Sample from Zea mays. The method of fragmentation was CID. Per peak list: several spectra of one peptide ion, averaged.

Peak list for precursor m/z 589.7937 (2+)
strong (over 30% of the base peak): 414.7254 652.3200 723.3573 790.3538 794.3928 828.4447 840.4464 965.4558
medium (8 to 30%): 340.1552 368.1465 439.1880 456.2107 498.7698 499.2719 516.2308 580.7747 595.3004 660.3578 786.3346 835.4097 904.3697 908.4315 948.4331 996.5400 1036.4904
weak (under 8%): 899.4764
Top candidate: AAAGNAAGSDFVK - high
Elemental formula: C50H79N15O18
Intensity explained: 57%
Assigned peaks: 439.1880 [b6-NH3], 456.2107 [b6], 580.7747 [precursor-H2O 2+], 595.3004 [y5], 652.3200 [y6], 723.3573 [y7], 794.3928 [y8], 908.4315 [y9], 948.4331 [y10-NH3], 965.4558 [y10], 1036.4904 [y11]